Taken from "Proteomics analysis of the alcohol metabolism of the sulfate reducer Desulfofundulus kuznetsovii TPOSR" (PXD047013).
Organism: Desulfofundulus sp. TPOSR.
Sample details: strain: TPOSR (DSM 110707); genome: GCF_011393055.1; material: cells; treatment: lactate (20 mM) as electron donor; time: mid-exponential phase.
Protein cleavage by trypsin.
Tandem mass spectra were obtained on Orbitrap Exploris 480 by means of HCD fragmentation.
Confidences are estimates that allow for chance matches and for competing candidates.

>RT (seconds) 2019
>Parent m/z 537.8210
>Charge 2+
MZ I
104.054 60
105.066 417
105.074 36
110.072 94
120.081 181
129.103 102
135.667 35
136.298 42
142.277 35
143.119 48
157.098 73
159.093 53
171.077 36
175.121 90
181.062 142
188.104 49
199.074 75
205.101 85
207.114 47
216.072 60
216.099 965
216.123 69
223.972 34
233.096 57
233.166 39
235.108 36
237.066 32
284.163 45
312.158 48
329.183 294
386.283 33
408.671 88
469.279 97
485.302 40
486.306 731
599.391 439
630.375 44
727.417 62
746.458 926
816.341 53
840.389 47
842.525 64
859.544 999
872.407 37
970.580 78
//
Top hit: SQLFLPTLR
Reliability: 99%
Elemental formula: C50H83N13O13
Monoisotopic mass: 1073.6233 Da
Share of listed intensity explained: 71%
Bond coverage: 5 of 8
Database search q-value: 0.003
From protein: Proline--tRNA ligase (proS, A0A1M6B4B7)
Location: 4-12
Fragment ions:
859.544: y7
216.099: b2
746.458: y6
486.306: y4
599.391: y5
329.183: b3
120.081: Imm-F
469.279: y4-NH3
175.121: y1
970.580: y8-NH3
199.074: b2-NH3
842.525: y7-NH3
188.104: a2
312.158: b3-NH3
485.302: y8-H2O++